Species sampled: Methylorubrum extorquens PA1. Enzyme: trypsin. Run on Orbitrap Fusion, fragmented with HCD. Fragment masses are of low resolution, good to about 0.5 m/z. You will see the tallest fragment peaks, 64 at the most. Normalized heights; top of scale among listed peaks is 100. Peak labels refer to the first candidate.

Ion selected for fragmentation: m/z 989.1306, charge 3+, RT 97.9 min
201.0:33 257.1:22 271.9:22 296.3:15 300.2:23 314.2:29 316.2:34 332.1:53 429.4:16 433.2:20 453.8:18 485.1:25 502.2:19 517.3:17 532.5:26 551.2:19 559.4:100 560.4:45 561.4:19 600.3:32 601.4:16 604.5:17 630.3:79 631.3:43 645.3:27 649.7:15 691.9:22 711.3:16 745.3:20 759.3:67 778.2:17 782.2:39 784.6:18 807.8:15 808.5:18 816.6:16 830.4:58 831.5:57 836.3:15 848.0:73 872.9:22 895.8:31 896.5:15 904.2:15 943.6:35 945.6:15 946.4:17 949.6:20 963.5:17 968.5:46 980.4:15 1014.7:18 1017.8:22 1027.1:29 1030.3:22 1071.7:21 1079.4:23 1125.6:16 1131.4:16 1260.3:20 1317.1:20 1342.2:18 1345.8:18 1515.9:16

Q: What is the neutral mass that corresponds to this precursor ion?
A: 2964.370 Da, where the mass equals 3 times (m/z − 1.00728).

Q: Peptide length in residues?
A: 28 residues.

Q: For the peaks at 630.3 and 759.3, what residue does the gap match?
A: The match is glutamate (E): gap 129.0, residue mass 129.0.

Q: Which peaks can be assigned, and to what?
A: 502.2 y4 | 559.4 y5 +G | 630.3 y6 +A | 759.3 y7 +E | 830.4 y8 +A | 943.6 y9 +L | 1014.7 y10 +A | 1345.8 y13 +SDE | 1515.9 y15 +GL | 201.0 b2 +AE | 332.1 b3 +M | 645.3 b6 +EAI | 808.5 b7 +Y | 1079.4 b10 +SPS | 1125.6 y11-H2O | 1027.1 y20-H2O^2 | 314.2 b3-H2O | 433.2 a4 | 560.4 y5 13C | 631.3 y6 13C

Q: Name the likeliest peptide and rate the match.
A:
1. AEMEAIYSPSELEGLSDEALAEAGNNVR (prob. 0.99)